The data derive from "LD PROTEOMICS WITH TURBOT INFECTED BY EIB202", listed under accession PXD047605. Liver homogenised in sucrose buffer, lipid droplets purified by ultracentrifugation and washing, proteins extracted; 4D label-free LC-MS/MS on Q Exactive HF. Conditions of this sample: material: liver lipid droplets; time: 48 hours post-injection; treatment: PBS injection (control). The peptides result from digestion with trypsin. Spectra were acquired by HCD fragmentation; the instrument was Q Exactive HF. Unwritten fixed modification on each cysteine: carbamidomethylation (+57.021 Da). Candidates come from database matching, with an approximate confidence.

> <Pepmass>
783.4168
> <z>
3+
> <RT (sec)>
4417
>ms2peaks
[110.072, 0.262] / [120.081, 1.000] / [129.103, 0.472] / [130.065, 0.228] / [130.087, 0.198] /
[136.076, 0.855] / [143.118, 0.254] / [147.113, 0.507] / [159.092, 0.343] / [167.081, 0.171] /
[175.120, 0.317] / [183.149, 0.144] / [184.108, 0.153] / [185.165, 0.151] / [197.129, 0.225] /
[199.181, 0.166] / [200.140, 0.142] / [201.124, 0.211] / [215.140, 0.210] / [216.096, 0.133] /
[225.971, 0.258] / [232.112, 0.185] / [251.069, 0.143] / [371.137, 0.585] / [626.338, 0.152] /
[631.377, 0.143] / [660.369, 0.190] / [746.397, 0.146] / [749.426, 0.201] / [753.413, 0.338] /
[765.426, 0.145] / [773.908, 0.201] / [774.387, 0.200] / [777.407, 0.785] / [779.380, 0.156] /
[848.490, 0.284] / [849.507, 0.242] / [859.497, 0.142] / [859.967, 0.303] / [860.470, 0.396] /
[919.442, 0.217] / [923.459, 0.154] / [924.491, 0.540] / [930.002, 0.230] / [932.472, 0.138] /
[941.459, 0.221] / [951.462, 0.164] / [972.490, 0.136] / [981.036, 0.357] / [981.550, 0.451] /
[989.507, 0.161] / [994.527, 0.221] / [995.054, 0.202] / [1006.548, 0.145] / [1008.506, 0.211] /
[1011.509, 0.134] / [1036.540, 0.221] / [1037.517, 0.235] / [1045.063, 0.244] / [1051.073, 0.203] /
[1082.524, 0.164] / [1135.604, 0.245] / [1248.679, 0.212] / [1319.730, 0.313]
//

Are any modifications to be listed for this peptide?
Nope.

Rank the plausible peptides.
* QMQLENVSVALEFLDKENIK (90%)

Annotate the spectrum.
147.11 (y1) | 631.38 (y5) | 746.40 (y6) | 859.50 (y7) | 1006.55 (y8) | 1135.60 (y9) | 1248.68 (y10) | 1319.73 (y11) | 660.37 (y11^2) | 753.41 (y13^2) | 859.97 (y15^2) | 924.49 (y16^2) | 981.04 (y17^2) | 1045.06 (y18^2) | 923.46 (b16^2) | 129.10 (y1-H2O) | 130.09 (y1-NH3) | 1036.54 (y18-NH3^2) | 371.14 (b3-NH3) | 1011.51 (b9-H2O) | 1082.52 (b10-H2O) | 232.11 (a2) | 777.41 (p-H2O^3) | 120.08 (imm(F)) | 860.47 (y15^2+i)

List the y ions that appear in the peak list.
y1, y5, y6, y7, y8, y9, y10, y11, y13, y15, y16, y17 and y18.

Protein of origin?
Calponin-homology (CH) domain-containing protein (flna, A0A8D2ZIK3), residues 74 to 93; it is shared, with other genes numbering 2.